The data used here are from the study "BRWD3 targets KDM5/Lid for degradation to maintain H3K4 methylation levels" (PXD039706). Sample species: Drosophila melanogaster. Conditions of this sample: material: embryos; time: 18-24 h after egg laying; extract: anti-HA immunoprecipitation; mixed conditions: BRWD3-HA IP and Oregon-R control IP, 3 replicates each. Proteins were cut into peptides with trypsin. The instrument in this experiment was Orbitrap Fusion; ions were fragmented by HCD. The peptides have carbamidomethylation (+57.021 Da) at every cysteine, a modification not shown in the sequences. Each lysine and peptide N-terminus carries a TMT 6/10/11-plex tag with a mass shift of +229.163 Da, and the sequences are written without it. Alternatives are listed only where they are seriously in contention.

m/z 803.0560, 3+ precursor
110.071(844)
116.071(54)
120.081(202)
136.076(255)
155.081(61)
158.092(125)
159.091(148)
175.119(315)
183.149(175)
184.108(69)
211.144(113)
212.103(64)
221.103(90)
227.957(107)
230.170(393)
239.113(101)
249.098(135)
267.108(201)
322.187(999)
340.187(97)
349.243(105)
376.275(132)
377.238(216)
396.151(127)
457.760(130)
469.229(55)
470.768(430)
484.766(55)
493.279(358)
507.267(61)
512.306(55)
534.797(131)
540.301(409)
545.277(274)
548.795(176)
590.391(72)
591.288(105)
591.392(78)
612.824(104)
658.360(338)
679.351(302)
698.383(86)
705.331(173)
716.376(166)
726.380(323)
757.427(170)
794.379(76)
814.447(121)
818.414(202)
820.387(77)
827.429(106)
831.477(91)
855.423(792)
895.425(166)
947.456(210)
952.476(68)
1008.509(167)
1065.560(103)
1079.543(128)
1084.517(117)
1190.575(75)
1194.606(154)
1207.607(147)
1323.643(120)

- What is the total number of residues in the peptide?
  Its length is 17 residues.

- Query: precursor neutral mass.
  In daltons, 2406.146, from (m/z − 1.00728) × 3.

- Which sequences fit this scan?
  1. FYWEPLEEHELNGPDFR (prob. 99%)

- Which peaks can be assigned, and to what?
  - y2, 322.187
- H immonium, 110.071
- b4, 855.423
- b2, 540.301
- tag ion, 230.170
- b3, 726.380
- y1, 175.119
- Y immonium, 136.076
- b1, 377.238
- y8, 947.456
- F immonium, 120.081
- y7, 818.414
- int. EH, 267.108
- int. PL-CO, 183.149
- y6, 705.331
- b7, 1194.606
- W immonium, 159.091
- int. EH-H2O, 249.098
- int. EEH, 396.151
- y1-NH3, 158.092
- b8, 1323.643
- y9, 1084.517
- int. PL, 211.144
- a4, 827.429
- y5, 591.288
- a1, 349.243
- b6, 1065.560
- int. EH-CO, 239.113
- int. EPL, 340.187
- a3, 698.383
- b5, 952.476
- int. GP, 155.081
- a2, 512.306
- int. EPLE, 469.229

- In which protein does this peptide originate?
  Cytokine receptor (dome, Q9VWE0), residues 351 to 367.

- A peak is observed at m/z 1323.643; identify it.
  It is b8 at m/z 1323.643: the first 8 residues (FYWEPLEE), charge 1+.

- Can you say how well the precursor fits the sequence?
  By calculation the m/z is 803.0567, which means an error of -0.9 ppm.

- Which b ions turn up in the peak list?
  b1, b2, b3, b4, b5, b6, b7 and b8.